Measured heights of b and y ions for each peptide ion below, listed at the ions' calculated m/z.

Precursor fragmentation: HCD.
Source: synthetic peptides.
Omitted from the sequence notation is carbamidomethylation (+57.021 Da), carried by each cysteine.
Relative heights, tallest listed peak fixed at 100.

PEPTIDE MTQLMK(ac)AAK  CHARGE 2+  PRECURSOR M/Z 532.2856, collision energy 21
147.113|15 y1,
218.150|8 y2,
233.095|54 b2,
289.187|14 y3,
361.154|24 b3,
416.241|47 y7++,
459.293|21 y4,
466.765|48 y8++,
474.238|20 b4,
590.333|52 y5,
605.279|6 b5,
703.417|73 y6,
775.384|6 b6,
831.476|100 y7,
846.421|6 b7,
917.458|10 b8,
932.523|40 y8

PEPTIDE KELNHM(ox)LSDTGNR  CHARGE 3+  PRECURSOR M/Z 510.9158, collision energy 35
175.119|15 y1,
224.119|3 y4++,
258.145|4 b2,
289.162|17 y2,
311.669|44 b5++,
346.183|17 y3,
371.229|3 b3,
385.187|50 b6++,
441.729|8 b7++,
447.231|82 y4,
455.208|6 y8++,
485.272|6 b4,
523.738|21 y9++,
542.758|5 b9++,
562.258|44 y5,
580.759|7 y10++,
622.331|30 b5,
637.301|13 y11++,
649.290|100 y6,
701.823|18 y12++,
762.374|56 y7,
769.366|3 b6,
909.409|8 y8,
1046.468|1 y9

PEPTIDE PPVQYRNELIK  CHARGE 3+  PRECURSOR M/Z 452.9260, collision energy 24
147.113|11 y1,
260.197|3 y2,
373.281|1 y3,
492.749|11 b8++,
532.298|3 y8++,
549.291|25 b9++,
581.833|8 y9++,
605.833|24 b10++,
630.359|100 y10++,
1097.574|2 b9